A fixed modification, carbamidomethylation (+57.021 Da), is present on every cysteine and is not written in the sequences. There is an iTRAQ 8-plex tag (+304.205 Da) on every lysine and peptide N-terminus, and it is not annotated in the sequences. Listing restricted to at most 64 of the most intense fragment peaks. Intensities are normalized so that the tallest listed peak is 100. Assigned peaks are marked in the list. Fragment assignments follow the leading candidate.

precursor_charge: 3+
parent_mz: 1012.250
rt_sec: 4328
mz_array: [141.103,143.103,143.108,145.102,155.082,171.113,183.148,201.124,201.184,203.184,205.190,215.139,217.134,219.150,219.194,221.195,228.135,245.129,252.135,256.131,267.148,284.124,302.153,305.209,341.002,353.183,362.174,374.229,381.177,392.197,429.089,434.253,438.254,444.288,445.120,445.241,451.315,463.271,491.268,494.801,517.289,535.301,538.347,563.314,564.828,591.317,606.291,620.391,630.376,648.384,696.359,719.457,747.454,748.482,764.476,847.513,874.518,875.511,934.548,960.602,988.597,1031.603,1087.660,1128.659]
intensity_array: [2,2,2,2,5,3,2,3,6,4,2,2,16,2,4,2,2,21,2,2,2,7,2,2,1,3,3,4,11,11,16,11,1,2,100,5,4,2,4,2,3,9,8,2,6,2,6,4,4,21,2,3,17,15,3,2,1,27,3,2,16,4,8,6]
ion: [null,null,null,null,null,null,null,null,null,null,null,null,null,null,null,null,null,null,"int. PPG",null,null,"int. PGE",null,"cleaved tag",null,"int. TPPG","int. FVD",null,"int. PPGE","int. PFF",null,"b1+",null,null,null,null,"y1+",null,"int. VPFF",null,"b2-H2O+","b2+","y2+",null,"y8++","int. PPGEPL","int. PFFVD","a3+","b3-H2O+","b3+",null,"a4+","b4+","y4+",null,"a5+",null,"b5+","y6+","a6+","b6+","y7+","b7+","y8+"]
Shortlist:
1. ETLVQLVPFFVDITPPGEPLSK	0.99
Intensity explained: 50% | Cleavages seen: 13 of 21 | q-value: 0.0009 | Stretches of unproven order: P8-T14, G17-E18, P19-L20

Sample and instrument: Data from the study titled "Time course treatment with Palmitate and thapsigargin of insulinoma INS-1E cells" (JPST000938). Species sampled: Rattus rattus. Sample details: material: INS-1E insulinoma cells; strain: INS-1E. Proteins were proteolysed with trypsin. Spectra were acquired by HCD fragmentation; the instrument was LTQ Orbitrap Velos.